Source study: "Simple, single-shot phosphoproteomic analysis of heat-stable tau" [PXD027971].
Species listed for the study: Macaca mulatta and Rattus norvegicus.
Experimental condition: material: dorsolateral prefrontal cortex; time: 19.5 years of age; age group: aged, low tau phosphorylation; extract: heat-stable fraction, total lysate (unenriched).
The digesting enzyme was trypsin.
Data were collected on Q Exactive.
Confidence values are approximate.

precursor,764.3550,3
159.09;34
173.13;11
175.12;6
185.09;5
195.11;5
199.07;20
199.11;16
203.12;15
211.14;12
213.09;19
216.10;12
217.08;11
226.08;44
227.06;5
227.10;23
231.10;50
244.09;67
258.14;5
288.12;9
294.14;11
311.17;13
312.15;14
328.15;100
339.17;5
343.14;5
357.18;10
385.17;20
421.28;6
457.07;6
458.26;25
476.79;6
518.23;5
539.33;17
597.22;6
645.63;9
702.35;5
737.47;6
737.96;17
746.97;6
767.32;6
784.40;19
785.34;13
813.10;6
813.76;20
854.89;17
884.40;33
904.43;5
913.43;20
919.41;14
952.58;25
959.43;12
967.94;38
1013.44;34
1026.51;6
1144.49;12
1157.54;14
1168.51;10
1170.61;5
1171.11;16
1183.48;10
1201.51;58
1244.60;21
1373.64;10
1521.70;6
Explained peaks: y6+ = 784.40 | y7+ = 913.43 | y8+ = 1026.51 | y10+ = 1244.60 | y11+ = 1373.64 | y14++ = 854.89 | y15++ = 919.41 | y16++ = 967.94 | y16+++ = 645.63 | b2+ = 244.09 | b3+ = 357.18 | y2-H2O+ = 258.14 | y16-NH3++ = 959.43 | b2-H2O+ = 226.08 | b2-NH3+ = 227.06 | b3-H2O+ = 339.17 | a2+ = 216.10 | PET internal = 328.15
Suggested sequence: ENLPETSFESMIEHENKEK
P(correct): 0.99
Runners-up: nothing close
Mods: none
Formula: C97H151N25O37S
Monoisotopic mass: 2290.0423 Da
Share of listed intensity explained: 38%
Backbone bonds with an ion: 9 of 18
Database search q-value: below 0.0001
Residues whose order the peaks leave open: E1-N2, T6-F8, S10-M11, H14-K19